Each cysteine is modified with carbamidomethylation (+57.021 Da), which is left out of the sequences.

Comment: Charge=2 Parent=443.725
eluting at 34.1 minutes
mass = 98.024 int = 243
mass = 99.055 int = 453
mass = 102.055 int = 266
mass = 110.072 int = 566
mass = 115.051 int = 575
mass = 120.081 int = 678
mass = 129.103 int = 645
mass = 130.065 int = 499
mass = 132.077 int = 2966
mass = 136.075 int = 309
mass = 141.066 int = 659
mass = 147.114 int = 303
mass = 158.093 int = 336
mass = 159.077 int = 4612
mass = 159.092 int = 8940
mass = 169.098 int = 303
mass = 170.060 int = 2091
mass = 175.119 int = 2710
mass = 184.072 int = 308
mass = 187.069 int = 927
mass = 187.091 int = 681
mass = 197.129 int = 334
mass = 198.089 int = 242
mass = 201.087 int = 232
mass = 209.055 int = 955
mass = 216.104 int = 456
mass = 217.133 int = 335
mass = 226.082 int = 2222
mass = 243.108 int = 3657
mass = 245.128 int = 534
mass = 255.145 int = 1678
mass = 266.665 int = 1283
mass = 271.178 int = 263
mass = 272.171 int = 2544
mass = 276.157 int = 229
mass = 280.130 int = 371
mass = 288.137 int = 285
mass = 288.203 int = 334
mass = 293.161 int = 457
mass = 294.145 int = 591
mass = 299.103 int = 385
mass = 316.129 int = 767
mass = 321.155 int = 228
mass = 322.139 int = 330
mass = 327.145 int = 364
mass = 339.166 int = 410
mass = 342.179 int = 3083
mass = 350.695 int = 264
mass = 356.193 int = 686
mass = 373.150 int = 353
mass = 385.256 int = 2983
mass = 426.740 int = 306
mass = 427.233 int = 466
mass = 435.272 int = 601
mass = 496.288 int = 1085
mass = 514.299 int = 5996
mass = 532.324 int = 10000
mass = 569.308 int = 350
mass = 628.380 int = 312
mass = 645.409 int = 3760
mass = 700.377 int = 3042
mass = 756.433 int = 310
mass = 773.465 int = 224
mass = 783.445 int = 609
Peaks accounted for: {"102.055": "Imm-E", "158.093": "y1-NH3", "159.077": "a2", "159.092": "Imm-W", "175.119": "y1", "187.069": "b2", "255.145": "y2-NH3", "272.171": "y2", "316.129": "internal WE", "342.179": "y5-NH3(2+)", "350.695": "y5(2+)", "373.150": "b3", "385.256": "y3", "496.288": "y4-H2O", "514.299": "y4", "700.377": "y5"}
Top hit: DAWEIPR 98%
Mods: none; Calculated monoisotopic mass: 885.4345 Da; Matched intensity: 48%; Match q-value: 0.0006; Precursor neutral mass: 885.435 Da

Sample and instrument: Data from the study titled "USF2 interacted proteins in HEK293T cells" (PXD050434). The sample material stems from Homo sapiens. The sample: strain: HEK293T; material: cells; genotype: overexpression of GFP-USF2; treatment: GFP-Trap pull-down (bait GFP-USF2); extract: GFP-Trap eluate. Protein digestion was performed with trypsin. Acquisition details: instrument Orbitrap Exploris 240, fragmentation HCD.